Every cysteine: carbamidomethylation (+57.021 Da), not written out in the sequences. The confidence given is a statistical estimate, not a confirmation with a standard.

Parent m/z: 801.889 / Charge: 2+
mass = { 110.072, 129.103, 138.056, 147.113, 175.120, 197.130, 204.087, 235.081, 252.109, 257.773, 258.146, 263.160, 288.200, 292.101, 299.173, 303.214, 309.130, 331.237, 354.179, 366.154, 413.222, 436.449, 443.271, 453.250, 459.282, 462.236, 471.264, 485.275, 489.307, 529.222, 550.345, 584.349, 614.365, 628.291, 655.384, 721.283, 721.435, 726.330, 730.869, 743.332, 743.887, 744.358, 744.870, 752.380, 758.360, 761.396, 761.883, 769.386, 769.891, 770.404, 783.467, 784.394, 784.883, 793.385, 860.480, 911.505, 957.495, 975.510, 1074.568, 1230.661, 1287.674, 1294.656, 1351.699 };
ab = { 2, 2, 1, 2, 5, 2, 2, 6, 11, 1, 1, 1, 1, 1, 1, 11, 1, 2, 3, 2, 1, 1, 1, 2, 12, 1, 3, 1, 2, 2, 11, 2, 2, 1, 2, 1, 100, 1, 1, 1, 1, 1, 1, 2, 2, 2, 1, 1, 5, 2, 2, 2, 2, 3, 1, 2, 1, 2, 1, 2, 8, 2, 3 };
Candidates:
- NHGGYVDVM(ox)PVDKR [firm]
Matched intensity: 30% | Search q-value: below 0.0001 | Species: Homo sapiens | Measured neutral mass: 1601.763 Da | Order taken from the database: P10-D12
Identified fragments: [(110.072, "H immonium"), (175.120, "y1"), (235.081, "b2-17"), (252.109, "b2"), (292.101, "b3-17"), (303.214, "y2"), (309.130, "b3"), (366.154, "b4"), (529.222, "b5"), (614.365, "y5"), (628.291, "b6"), (744.358, "y6-17"), (744.870, "y13^2"), (761.396, "y6"), (769.891, "precursor-64^2"), (793.385, "precursor-17^2"), (860.480, "y7"), (911.505, "y8-64"), (957.495, "y8-18"), (975.510, "y8"), (1074.568, "y9"), (1230.661, "y11-64"), (1287.674, "y12-64"), (1294.656, "y11")]

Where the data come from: Source organism: Homo sapiens. Recorded for this sample: material: integrin adhesion complexes from keratinocytes; time: 72 h culture; extract: DTBP-crosslinked integrin adhesion complex isolation, in-gel trypsin digestion. The protease used was trypsin. Instrument = Q Exactive HF.